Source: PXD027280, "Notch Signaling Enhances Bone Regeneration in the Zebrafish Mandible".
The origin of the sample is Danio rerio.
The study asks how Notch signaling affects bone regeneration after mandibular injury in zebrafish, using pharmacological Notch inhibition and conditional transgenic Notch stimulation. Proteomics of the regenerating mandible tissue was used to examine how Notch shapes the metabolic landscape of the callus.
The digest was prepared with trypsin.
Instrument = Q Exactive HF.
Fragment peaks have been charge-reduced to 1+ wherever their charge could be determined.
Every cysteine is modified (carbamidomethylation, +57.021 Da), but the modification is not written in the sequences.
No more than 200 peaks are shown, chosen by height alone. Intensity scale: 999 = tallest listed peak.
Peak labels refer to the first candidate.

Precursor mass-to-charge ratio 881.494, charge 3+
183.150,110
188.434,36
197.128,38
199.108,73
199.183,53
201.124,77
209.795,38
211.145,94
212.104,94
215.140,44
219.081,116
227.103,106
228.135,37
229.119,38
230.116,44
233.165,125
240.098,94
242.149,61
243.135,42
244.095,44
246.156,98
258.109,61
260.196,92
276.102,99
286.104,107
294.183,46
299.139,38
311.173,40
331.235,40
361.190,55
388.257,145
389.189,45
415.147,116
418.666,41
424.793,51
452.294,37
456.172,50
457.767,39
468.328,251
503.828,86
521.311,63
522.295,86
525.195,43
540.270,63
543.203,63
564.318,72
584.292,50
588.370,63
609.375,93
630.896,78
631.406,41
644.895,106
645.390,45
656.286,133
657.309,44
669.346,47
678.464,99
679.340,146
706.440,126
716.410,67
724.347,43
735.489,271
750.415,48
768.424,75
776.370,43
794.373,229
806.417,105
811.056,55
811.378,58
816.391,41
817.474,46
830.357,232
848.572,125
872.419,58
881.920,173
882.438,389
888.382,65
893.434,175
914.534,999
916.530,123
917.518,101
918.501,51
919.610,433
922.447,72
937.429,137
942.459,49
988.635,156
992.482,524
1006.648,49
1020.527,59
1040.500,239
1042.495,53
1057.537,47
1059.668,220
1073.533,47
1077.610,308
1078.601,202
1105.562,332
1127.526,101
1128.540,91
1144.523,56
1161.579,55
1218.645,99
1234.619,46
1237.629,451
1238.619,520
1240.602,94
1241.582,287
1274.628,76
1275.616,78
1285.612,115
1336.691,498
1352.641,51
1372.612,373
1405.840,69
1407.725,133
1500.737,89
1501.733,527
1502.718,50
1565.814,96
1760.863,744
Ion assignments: {"260.20": "y2", "331.24": "y3", "388.26": "y4", "588.37": "y6", "817.47": "y8", "914.53": "y9", "457.77": "y9++", "1077.61": "y10", "1237.63": "y11", "1336.69": "y12", "1407.73": "y13", "1565.81": "y15", "468.33": "b4", "678.46": "b6", "735.49": "b7", "848.57": "b8", "424.79": "b8++", "919.61": "b9", "1006.65": "b10", "503.83": "b10++", "1405.84": "b15", "988.64": "b10-H2O", "1059.67": "b11-H2O", "609.38": "b13-H2O++", "644.90": "b14-H2O++", "212.10": "internal-ASA-H2O", "228.14": "internal-VGA", "230.12": "internal-ASA", "242.15": "internal-GLA"}
Call: RIVVPLGLASAGTAVCYPTQTVGALK [0.99]
Mods: only the fixed ones; Elemental formula: C118H200N32O34S; Explained intensity: 33%; From protein: MICOS complex subunit (apool, Q58EI3); Residues: 137-162; Species: Danio rerio; Neutral mass: 2641.460 Da; Order not shown by the fragments: R1-V4, P5-L6, G12-T13, T19-Q20, T21-V22, L25-K26